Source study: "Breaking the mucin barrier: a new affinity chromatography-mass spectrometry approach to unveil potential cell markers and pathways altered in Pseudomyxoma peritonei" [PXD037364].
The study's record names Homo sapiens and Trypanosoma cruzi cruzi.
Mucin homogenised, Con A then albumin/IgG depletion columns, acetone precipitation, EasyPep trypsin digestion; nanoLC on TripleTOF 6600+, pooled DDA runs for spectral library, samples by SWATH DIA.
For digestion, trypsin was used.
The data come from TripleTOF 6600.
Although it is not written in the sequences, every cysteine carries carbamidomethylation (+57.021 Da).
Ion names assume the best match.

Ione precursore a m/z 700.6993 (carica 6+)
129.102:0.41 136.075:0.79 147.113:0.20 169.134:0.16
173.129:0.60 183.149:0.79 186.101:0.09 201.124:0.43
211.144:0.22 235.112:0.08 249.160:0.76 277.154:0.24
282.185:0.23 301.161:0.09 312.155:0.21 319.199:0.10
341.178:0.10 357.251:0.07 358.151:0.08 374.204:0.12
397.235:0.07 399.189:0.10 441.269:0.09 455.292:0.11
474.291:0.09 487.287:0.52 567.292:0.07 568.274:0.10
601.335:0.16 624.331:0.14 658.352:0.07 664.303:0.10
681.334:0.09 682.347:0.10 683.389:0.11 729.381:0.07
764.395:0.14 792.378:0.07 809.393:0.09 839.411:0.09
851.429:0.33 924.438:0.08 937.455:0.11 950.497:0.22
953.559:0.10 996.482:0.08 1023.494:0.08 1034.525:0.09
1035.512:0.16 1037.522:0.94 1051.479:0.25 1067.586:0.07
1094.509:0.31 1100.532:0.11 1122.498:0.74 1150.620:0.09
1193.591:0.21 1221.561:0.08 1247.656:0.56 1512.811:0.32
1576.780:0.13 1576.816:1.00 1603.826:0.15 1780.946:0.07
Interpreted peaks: 129.102 [y1-H2O] | 136.075 [imm Y] | 147.113 [y1] | 183.149 [internal PI-CO] | 201.124 [y2-NH3] | 211.144 [internal PI] | 249.160 [a2] | 277.154 [b2] | 312.155 [internal PVD] | 319.199 [y3] | 374.204 [b3] | 399.189 [internal SPVD] | 487.287 [b4] | 567.292 [y11-NH3²⁺] | 601.335 [y6] | 624.331 [y12²⁺] | 729.381 [b7] | 764.395 [y7] | 851.429 [y8] | 950.497 [y9] | 1037.522 [y10] | 1150.620 [y11] | 1247.656 [y12]
Sequence: LYPIANGNNQSPVDIKTSETKHDTSLKPISVSYNPATAK, 0.90
PTMs: none
Molecular formula: C184H296N50O62
Calculated monoisotopic mass: 4198.1546 Da
Bonds covered: 13 of 38
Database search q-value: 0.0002